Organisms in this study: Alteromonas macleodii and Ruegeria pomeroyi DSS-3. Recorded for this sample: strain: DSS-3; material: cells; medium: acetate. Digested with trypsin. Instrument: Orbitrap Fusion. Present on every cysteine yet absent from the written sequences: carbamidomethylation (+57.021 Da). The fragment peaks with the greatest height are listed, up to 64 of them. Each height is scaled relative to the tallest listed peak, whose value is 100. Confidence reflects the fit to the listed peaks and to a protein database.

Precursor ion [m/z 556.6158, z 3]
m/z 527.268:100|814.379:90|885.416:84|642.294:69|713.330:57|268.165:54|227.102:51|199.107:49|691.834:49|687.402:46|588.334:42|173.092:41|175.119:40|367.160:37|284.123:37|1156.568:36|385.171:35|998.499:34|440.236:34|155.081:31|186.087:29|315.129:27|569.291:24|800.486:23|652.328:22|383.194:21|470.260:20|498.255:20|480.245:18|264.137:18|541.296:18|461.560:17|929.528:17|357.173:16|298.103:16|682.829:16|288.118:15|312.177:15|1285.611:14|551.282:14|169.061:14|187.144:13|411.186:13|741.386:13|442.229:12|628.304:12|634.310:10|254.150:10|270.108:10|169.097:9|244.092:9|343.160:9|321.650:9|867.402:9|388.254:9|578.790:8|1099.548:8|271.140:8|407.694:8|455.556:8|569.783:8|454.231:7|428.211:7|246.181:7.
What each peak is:
- b2-H2O+, 155.081
- b2+, 173.092
- y1+, 175.119
- int PE-CO, 199.107
- int PE, 227.102
- y5++, 264.137
- b3-H2O+, 268.165
- int EGT-H2O, 270.108
- int PEG, 284.123
- int EGT, 288.118
- y2+, 312.177
- y6++, 321.650
- y7++, 357.173
- int PEGT, 385.171
- y8++, 407.694
- y4+, 440.236
- y14+++, 461.560
- int PEGTL, 498.255
- y5+, 527.268
- a6+, 541.296
- b6-H2O+, 551.282
- b6+, 569.291
- y12-H2O++, 569.783
- y12++, 578.790
- y6+, 642.294
- b7-H2O+, 652.328
- y14-H2O++, 682.829
- y14++, 691.834
- y7+, 713.330
- y8+, 814.379
- y9-H2O+, 867.402
- y9+, 885.416
- y10+, 998.499
- y11+, 1099.548
- y12+, 1156.568
Matches:
1. ATLPEGTLATADSGAHR: 0.99
Modified residues: none
Chemical formula: C69H114N22O26
Theoretical neutral mass: 1666.8275 Da
Intensity explained: 70%
Protein: Acetolactate synthase, catabolic, putative (SPO2885, Q5LPG3)
Position in protein: 371-387
Taxon: Ruegeria pomeroyi
Observed mass: 1666.826 Da